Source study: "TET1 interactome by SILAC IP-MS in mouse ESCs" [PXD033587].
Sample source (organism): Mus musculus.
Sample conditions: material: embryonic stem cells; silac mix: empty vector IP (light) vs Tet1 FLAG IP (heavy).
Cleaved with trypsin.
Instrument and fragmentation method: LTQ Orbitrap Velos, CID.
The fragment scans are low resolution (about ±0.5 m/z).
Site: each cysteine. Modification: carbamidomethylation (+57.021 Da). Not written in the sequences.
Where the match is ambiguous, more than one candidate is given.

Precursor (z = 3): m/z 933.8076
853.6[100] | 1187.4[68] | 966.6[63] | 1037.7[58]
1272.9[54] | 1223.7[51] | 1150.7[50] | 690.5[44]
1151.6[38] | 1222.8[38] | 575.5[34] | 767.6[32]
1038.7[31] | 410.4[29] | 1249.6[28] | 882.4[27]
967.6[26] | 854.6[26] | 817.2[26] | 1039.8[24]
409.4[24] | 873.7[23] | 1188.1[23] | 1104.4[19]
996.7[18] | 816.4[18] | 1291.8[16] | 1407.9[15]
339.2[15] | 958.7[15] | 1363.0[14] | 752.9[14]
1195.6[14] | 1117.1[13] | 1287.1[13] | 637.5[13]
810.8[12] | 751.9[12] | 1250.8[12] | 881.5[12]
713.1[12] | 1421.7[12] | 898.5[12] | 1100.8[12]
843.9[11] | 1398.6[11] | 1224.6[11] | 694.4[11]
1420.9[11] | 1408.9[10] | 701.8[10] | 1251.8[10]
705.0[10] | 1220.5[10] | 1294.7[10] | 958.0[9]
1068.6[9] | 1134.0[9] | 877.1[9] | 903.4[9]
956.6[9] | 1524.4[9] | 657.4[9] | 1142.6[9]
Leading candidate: QQVAPMDDETGK(+8)ELVLALYDYQEK(+8), high, 90%
Chemical formula: C110[13C]12H191N25[15N]4O43S | Theoretical neutral mass: 2798.3655 Da | Mass error: +12.7 ppm | Bonds covered: 9 of 23 | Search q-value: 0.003 | Protein's organism: Mus musculus | Precursor neutral mass: 2798.401 Da | Stretches of unproven order: Q1-V3, P5-E13, L14-V15, Y21-K24
Peak labels:
409.4 b4-H2O+
410.4 b4-NH3+
575.5 y4+
637.5 b6-H2O+
690.5 y5+
853.6 y6+
854.6 y6+ M+1
882.4 b16++
966.6 y7+
967.6 y7+ M+1
1037.7 y8+
1038.7 y8+ M+1
1104.4 b20-H2O++
1150.7 y9+
1151.6 y9+ M+1
1187.4 y20++
1222.8 y21++
1363.0 y11+